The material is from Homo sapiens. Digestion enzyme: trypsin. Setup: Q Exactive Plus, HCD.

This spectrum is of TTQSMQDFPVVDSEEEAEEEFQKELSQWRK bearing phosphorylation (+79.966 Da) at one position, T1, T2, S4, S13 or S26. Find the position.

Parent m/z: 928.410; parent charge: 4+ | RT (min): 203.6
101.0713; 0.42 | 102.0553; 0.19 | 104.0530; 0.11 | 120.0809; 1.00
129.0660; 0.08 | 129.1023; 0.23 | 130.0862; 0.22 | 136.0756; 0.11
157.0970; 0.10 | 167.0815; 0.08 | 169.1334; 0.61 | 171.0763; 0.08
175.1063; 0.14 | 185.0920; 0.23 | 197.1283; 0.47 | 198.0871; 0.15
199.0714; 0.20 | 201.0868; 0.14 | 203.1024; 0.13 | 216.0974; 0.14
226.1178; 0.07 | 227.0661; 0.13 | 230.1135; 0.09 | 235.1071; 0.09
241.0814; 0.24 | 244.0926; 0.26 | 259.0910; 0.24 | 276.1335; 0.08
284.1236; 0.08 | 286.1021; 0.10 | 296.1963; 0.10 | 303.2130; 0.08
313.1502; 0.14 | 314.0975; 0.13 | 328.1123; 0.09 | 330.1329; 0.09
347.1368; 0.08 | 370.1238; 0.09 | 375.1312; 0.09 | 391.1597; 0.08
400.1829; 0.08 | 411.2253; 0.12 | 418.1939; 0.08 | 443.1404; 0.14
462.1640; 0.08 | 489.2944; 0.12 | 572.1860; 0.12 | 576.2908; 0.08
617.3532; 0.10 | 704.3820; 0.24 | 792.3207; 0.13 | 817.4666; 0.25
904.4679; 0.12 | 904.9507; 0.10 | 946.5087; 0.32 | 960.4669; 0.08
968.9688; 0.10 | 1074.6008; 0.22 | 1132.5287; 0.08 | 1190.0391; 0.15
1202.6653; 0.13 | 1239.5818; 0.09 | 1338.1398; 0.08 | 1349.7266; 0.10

The fragment evidence, b(4)+ at 418.1939 and b(7)+ at 792.3207, agrees with S13 but not with S4. Fits S13, not T2: b(2)+ at 203.1024, b(4)+ at 418.1939 and b(7)+ at 792.3207. The ion evidence from b(2)+ at 203.1024, b(4)+ at 418.1939 and b(7)+ at 792.3207 matches a modified S13 and not a modification on T1. The modification sits at S13, so the peptide is TTQSMQDFPVVDS[Phospho]EEEAEEEFQKELSQWRK.

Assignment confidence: confident
Peak annotations: 101.0713 imm Q, 102.0553 imm E, 104.0530 imm M, 120.0809 imm F, 129.1023 y(1)-H2O+, 130.0862 y(1)-NH3+, 169.1334 int(PV-CO), 175.1063 a(2)+, 185.0920 b(2)-H2O+, 197.1283 int(PV), 198.0871 int(QS-H2O), 201.0868 int(EA), 203.1024 b(2)+, 216.0974 int(QS), 230.1135 int(TQ), 241.0814 int(EE-H2O), 244.0926 int(QD), 259.0910 int(EE), 276.1335 int(FQ), 296.1963 int(PVV), 303.2130 y(2)+, 313.1502 b(3)-H2O+, 347.1368 int(QSM), 375.1312 int(MQD), 391.1597 int(QDF), 400.1829 b(4)-H2O+, 411.2253 int(PVVD), 418.1939 b(4)+, 462.1640 int(SMQD), 489.2944 y(3)+, 617.3532 y(4)+, 704.3820 y(5)+, 792.3207 b(7)+, 817.4666 y(6)+, 904.4679 y(14)++, 946.5087 y(7)+, 960.4669 y(15)-NH3++, 968.9688 y(15)++, 1074.6008 y(8)+, 1132.5287 y(18)-H3PO4++, 1190.0391 y(19)-H3PO4++, 1202.6653 y(9)+, 1239.5818 y(20)-H3PO4++, 1349.7266 y(10)+